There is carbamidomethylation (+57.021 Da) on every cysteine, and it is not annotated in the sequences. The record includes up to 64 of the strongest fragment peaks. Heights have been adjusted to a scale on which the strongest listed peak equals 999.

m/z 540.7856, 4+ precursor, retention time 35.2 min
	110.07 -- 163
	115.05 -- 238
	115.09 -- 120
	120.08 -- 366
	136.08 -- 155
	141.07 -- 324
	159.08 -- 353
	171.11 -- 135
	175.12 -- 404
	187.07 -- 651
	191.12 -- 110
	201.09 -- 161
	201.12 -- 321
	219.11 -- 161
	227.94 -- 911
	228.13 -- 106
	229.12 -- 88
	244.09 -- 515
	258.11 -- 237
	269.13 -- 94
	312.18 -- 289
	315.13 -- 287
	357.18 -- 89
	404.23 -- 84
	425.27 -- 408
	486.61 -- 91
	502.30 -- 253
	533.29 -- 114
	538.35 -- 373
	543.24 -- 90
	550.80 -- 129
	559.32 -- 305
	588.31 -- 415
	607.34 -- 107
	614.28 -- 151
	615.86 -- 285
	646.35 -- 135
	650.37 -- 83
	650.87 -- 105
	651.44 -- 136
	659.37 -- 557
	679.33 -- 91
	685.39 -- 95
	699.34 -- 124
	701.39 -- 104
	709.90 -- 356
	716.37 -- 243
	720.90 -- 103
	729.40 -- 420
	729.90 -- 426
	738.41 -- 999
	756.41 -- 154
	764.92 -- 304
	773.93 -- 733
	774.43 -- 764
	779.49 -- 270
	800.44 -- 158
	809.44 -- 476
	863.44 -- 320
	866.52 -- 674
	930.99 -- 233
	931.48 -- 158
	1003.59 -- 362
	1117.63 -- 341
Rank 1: ADIGGEAAGTSINHSQILLHR (confidence 0.99)
Molecular formula: C91H150N30O31 | Calculated mass: 2159.1083 Da | Precursor error: +2.3 ppm | Bond coverage: 18 of 20 | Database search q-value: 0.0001 | Observed mass: 2159.113 Da | Stretches of unproven order: A1-D2, G5-E6
Peaks accounted for: H immonium (110.07), internal GG (115.05), a2 (159.08), internal IG (171.11), y1 (175.12), b2 (187.07), internal EA (201.09), internal SI (201.12), internal IN (228.13), internal DI (229.12), internal GGE (244.09), internal GEA (258.11), y2 (312.18), internal GGEA (315.13), b4 (357.18), y3 (425.27), y8²⁺ (502.30), y4 (538.35), b6 (543.24), y9-NH3²⁺ (550.80), y9²⁺ (559.32), y10-NH3²⁺ (607.34), b7 (614.28), y10²⁺ (615.86), y11-H2O²⁺ (650.37), y11-NH3²⁺ (650.87), y5 (651.44), y11²⁺ (659.37), y12-NH3²⁺ (701.39), y12²⁺ (709.90), y13-H2O²⁺ (729.40), y13-NH3²⁺ (729.90), y13²⁺ (738.41), y14-H2O²⁺ (764.92), y14²⁺ (773.93), y14²⁺ iso1 (774.43), y6 (779.49), y15-H2O²⁺ (800.44), y15²⁺ (809.44), y7 (866.52), y18²⁺ (930.99), y8 (1003.59), y9 (1117.63)

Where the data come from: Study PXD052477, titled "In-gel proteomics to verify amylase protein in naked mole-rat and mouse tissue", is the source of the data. Organisms in this study: Mus musculus and Heterocephalus glaber. Proteolysis: trypsin. The spectra come from Orbitrap Exploris 480, and fragmentation was by HCD.